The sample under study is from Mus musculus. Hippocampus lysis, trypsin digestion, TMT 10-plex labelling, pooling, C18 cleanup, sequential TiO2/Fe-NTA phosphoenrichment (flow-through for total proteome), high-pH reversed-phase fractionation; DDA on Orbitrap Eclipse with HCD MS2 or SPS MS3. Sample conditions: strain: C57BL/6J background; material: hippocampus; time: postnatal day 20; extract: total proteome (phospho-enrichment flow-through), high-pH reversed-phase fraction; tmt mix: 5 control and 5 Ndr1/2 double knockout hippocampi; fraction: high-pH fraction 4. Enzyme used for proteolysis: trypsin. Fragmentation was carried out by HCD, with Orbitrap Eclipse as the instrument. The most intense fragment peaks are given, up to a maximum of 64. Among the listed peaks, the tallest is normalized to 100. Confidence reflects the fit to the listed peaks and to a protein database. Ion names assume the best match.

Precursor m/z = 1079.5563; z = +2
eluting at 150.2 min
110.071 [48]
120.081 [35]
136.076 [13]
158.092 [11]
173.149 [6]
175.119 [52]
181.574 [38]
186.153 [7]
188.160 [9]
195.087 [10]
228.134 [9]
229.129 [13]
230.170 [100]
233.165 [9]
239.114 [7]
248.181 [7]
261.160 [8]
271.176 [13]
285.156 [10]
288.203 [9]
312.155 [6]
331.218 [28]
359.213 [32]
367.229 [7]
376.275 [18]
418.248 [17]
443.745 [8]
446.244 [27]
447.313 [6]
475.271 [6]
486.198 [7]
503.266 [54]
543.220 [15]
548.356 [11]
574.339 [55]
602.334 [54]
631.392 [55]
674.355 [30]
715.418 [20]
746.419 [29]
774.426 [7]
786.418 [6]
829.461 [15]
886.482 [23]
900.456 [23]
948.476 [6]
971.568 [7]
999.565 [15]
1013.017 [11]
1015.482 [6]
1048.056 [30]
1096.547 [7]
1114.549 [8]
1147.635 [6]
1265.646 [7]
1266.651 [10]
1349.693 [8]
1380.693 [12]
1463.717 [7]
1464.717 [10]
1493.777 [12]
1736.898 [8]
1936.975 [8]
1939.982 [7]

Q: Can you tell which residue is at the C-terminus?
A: Arginine (R)

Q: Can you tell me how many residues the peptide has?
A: 17 residues in total.

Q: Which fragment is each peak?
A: y1 +R 175.12, y2 +L 288.20, y4 +LF 548.36, y16^2 900.46, b1 +(tmt)-E 359.21, b2 +S 446.24, b3 +G 503.27, b4 +V 602.33, b5 +I 715.42, b6 +N 829.46, b7 +G 886.48, b8 +L 999.57, b12 1463.72, y1-17 158.09, y2-17 271.18, y5-64 631.39, y6-64 746.42, y8-64 948.48, y11-64 1265.65, a1 331.22, a2 418.25, a3 475.27, a4 574.34, a8 971.57, ING internal 285.16, imm. F 120.08, intact tag 230.17, y11-64 iso1 1266.65, b12 iso1 1464.72

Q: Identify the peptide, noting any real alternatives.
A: (tmt)-ESGVINGLFSDDM(ox)LFLR
Probability correct: 99%
Could also be: none

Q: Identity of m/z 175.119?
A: m/z 175.119 is due to y1, that is, the last residue (R), charge 1+.

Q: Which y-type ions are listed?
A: y1, y2, y4 and y16.

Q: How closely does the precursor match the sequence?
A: The deviation from the calculated m/z of 1079.5562 is +0.1 ppm.

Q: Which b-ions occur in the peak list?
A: b1, b2, b3, b4, b5, b6, b7, b8 and b12.